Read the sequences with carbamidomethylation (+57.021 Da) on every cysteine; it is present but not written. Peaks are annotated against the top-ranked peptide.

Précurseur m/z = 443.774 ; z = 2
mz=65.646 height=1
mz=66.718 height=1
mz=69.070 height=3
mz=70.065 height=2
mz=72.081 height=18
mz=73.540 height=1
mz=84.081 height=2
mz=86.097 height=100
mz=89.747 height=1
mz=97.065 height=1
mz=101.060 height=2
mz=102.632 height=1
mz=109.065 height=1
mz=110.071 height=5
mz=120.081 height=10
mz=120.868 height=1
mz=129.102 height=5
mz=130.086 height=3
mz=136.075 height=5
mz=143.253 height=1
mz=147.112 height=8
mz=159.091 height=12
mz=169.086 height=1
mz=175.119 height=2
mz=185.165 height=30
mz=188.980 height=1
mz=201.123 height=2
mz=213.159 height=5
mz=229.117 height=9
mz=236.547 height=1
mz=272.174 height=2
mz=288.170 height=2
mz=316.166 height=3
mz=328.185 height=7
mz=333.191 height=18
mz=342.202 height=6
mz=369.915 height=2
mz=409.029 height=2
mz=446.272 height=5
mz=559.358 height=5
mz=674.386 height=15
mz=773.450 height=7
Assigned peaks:
147.11  y1 +K
333.19  y2 +W
446.27  y3 +L
559.36  y4 +L
674.39  y5 +D
773.45  y6 +V
213.16  b2 +IV
328.19  b3 +D
129.10  y1-H2O
130.09  y1-NH3
316.17  y2-NH3
185.17  a2
201.12  internal-DL-CO
229.12  internal-DL
342.20  internal-DLL
72.08  immonium V
84.08  immonium K-NH3
86.10  immonium L/I
159.09  immonium W
Sequence: IVDLLWK, confident, 99%
PTMs: none
Formula: C44H71N9O10
Monoisotopic mass: 885.5324 Da
Backbone bonds with an ion: 6 of 6
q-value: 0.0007
Protein match: GLRA2 (MEDL_47683, A0A8S3TV94)
Location: 47-53
Protein's organism: Mytilus edulis

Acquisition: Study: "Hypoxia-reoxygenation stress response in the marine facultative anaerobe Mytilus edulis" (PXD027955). The sample was taken from Mytilus edulis. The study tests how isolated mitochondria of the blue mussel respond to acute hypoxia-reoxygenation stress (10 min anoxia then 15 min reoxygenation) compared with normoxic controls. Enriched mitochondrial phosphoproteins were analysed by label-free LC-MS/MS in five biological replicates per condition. For digestion, trypsin was used. Which instrument? Q Exactive.